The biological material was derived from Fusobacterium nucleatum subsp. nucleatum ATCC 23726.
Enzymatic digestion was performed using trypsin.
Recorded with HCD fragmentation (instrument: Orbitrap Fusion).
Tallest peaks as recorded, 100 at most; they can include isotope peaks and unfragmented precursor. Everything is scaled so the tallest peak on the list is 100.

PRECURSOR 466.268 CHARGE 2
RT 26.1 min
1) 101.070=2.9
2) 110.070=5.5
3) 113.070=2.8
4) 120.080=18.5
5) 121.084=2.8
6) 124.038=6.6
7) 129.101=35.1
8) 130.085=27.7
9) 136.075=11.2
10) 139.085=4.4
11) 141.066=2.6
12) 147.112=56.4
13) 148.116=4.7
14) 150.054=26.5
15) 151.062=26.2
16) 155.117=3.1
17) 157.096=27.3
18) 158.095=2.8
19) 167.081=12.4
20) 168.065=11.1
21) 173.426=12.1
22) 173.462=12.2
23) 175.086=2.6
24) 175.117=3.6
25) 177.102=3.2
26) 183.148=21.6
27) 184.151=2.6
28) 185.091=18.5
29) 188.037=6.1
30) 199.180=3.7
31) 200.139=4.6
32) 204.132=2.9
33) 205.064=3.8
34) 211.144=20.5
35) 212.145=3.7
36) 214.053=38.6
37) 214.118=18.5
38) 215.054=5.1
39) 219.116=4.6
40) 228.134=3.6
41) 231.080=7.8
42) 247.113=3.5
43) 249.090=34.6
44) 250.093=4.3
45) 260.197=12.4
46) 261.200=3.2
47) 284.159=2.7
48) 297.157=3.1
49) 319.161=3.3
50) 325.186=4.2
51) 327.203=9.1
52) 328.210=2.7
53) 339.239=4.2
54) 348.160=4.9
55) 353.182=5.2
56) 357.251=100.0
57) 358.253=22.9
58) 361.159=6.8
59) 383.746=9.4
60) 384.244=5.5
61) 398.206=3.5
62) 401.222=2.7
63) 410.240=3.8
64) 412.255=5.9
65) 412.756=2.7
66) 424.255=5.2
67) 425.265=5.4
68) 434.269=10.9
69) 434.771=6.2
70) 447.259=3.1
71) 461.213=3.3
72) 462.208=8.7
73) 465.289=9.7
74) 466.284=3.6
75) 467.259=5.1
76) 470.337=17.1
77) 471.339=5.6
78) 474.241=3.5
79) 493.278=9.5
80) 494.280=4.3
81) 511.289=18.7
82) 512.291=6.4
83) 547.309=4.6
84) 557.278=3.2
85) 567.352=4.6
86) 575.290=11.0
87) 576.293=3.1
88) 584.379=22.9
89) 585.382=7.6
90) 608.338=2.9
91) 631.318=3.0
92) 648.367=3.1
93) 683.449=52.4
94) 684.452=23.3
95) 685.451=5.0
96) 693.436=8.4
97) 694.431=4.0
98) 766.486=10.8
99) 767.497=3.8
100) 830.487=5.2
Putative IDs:
1. TM(+15.99)VNLPIK (0.99)
Modifications: oxidation on M2 | Formula: C41H74N10O12S | Calculated mass: 930.5208 Da | Intensity explained: 57% | Bond coverage: 7 of 7 | Taxon: Fusobacterium nucleatum | Observed mass: 930.521 Da | Termini: one end was not made by the enzyme
Marked peaks: y1-H2O (129.10), y1-NH3 (130.09), y1 (147.11), y1 isotope (148.12), b2-CH4SO (185.09), b2-H2O (231.08), b2 (249.09), b2 isotope (250.09), y2 (260.20), y2 isotope (261.20), b3-CH4SO (284.16), internal-NLP (325.19), internal-VNL (327.20), internal-VNL isotope (328.21), y3-H2O (339.24), b3 (348.16), y3 (357.25), y3 isotope (358.25), internal-M(+15.99)VN (361.16), b4-CH4SO (398.21), internal-VNLP (424.26), prec-CH4SO(2+) (434.27), prec-CH4SO(2+) isotope (434.77), b4 (462.21), y4 (470.34), y4 isotope (471.34), internal-M(+15.99)VNL (474.24), b5-CH4SO (511.29), b5-CH4SO isotope (512.29), b5-H2O (557.28), y5-NH3 (567.35), b5 (575.29), b5 isotope (576.29), y5 (584.38), y5 isotope (585.38), y6 (683.45), y6 isotope (684.45), y6 2nd isotope (685.45), y7-CH4SO (766.49), y7 (830.49)